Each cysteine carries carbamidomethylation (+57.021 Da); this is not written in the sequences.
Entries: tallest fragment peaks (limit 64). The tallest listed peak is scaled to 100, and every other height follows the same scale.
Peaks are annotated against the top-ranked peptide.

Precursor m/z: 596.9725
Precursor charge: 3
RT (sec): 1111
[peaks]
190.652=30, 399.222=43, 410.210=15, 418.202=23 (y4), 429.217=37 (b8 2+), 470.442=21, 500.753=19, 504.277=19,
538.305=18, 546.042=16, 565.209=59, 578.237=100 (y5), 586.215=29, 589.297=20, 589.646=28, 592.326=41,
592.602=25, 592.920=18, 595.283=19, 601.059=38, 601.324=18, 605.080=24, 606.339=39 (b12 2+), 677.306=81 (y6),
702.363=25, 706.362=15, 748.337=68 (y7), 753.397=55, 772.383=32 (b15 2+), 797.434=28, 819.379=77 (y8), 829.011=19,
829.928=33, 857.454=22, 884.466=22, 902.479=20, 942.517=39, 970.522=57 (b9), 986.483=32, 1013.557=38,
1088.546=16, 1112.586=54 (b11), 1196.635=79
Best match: DKGKIADEIAAVCDGAR [probable, 90%]
Formula: C73H125N23O27S
Bonds covered: 7 of 16
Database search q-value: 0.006
Protein: glucan endo-1,3-beta-D-glucosidase (P43SY_009662, A0AAD5LAH7)
Stretches of unproven order: D1-E8, D14-G15, A16-R17

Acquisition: Sample organism: Pythium sp. PV So7. Conditions of this sample: strain: Pi-S; material: cell-free culture filtrate; medium: Sabouraud dextrose broth; time: 7 days; treatment: 25 °C (ambient temperature). Enzyme used for proteolysis: trypsin. The instrument used was Bruker Daltonics micrOTOF series.